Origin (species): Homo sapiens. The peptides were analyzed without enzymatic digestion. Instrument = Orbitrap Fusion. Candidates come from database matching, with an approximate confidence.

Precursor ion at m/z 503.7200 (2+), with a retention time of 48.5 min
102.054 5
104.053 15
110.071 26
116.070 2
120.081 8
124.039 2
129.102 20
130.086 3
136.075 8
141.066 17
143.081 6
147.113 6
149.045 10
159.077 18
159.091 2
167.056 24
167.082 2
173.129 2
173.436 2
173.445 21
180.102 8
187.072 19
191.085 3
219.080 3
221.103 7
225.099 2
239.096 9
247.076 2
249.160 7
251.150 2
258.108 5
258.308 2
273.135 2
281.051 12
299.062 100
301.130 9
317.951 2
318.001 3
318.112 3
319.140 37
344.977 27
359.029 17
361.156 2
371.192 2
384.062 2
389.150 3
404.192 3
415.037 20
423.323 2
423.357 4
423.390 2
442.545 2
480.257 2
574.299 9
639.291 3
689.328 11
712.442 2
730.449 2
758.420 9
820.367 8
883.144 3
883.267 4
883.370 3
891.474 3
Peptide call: GEMDAALHY (firm)
Modifications: none; Theoretical neutral mass: 1005.4226 Da; Error: +2.8 ppm; Cleavages seen: 4 of 8; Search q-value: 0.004; Protein: Intraflagellar transport protein 140 homolog (IFT140, Q96RY7); Species: Homo sapiens; Measured neutral mass: 1005.425 Da; Order not shown by the fragments: G1-E2, A5-L7, H8-Y9
Fragment ions:
immonium E	102.054
immonium M	104.053
immonium H	110.071
immonium Y	136.075
a2	159.077
b2	187.072
DAA internal	258.108
y2-18	301.130
b3	318.112
y2	319.140
DAAL internal	371.192
MDAA internal	389.150
y5	574.299
y6	689.328
y7	820.367